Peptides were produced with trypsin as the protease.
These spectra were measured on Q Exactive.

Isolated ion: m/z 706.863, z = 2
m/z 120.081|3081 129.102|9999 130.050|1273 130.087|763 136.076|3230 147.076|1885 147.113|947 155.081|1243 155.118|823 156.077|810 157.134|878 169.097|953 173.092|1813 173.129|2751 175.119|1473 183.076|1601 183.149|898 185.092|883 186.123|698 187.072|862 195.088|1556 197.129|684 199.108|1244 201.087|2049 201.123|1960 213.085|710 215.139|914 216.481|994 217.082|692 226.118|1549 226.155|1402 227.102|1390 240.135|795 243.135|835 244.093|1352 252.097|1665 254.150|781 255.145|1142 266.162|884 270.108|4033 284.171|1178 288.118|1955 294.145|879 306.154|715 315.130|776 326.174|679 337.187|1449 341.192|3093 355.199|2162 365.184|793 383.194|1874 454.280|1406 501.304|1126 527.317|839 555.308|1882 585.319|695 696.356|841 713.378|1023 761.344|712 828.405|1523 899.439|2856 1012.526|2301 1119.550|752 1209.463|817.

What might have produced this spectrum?
EASILADQMIGHK
Confidence: 0.99

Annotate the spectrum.
y1-H2O (129.10), y1-NH3 (130.09), y1 (147.11), a2 (173.09), b2-H2O (183.08), b2 (201.09), y2-H2O (266.16), b3-H2O (270.11), y2 (284.17), b3 (288.12), internal ADQ (315.13), y3 (341.19), b4-H2O (383.19), y4 (454.28), b6 (585.32), y6-NH3 (696.36), y6 (713.38), b8 (828.41), y8 (899.44), y9 (1012.53)

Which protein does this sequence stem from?
Succinate--CoA ligase [ADP-forming] subunit beta, mitochondrial (AA0117_g1765, A0A4Q4NY98, Alternaria alternata), residues 105 to 117; it is shared, with other genes numbering 1.

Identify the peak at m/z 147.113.
The peak at m/z 147.113 comes from y1, that is, the last residue (K), charge 1+.